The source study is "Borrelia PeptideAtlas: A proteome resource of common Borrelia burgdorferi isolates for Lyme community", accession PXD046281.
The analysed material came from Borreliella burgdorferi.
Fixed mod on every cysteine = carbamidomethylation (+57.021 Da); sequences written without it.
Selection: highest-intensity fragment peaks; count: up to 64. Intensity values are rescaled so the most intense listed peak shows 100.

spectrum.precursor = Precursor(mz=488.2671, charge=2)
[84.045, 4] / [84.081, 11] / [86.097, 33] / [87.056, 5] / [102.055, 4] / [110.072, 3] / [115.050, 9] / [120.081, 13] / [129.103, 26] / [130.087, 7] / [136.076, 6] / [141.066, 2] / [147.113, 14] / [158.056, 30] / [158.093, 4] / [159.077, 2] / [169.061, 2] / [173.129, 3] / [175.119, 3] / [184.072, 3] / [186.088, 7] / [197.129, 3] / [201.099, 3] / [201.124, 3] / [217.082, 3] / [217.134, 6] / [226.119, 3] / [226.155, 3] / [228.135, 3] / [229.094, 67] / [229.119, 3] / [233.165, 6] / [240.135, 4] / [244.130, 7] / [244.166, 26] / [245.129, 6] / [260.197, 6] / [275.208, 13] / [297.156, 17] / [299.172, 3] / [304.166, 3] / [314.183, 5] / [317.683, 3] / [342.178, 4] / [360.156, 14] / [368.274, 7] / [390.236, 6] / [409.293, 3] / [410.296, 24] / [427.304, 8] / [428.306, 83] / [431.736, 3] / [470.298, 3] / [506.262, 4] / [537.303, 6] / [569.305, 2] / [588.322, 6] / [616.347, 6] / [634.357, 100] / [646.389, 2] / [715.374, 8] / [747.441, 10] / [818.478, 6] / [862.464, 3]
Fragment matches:
  84.081 Imm-K-NH3
  86.097 Imm-L/I
  120.081 Imm-F
  129.103 y1-H2O
  130.087 y1-NH3
  147.113 y1
  275.208 y2
  317.683 y5(2+)
  360.156 internal PFD
  390.236 y3
  537.303 y4
  616.347 y5-H2O
  634.357 y5
  747.441 y6
  818.478 y7
Matches:
#1 (+42.01)-N(+0.98)AIPFDKK	tentative, 55%
#2 (+42.01)-NAIPFDKK via the M+1 peak	speculative, 35%